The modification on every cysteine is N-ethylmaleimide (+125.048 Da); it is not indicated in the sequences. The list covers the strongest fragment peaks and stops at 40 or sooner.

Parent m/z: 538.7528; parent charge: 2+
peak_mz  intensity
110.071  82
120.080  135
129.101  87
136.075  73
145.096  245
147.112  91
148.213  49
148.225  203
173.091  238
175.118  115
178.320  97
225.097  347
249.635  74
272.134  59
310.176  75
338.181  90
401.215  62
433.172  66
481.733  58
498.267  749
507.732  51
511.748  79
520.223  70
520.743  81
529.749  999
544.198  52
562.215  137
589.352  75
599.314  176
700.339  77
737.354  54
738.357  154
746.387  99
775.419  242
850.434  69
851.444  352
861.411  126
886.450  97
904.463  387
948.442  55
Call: QSDFTPPER [confident]
Formula: C46H69N13O17
Monoisotopic mass: 1075.4934 Da
Matched intensity: 42%
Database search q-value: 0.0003
Peaks accounted for:
529.75: prec-H2O++
498.27: y4+
599.31: y5+
562.22: b5-NH3+
120.08: imm F
861.41: y7+
175.12: y1+
746.39: y6+
249.64: y4++
401.22: y3+
948.44: y8+

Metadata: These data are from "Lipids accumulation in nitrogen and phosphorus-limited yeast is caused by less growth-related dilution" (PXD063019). Species in the dataset: Yarrowia lipolytica and Rhodotorula toruloides. The study tests whether lipid accumulation in nitrogen- or phosphorus-limited oleaginous yeasts comes from higher lipid biosynthetic flux or from less dilution by growth, using 13C-glucose tracing and quantitative proteomics in Rhodotorula toruloides and Yarrowia lipolytica. These runs are label-free, absolute-quantification proteomics of R. toruloides lysate spiked with the UPS2 standard and fractionated by reverse-phase HPLC. Experimental condition: strain: IFO0880; material: cells; method: label-free data-dependent acquisition, Orbitrap Fusion Lumos. The peptides result from digestion with trypsin. Method used for fragmentation: HCD.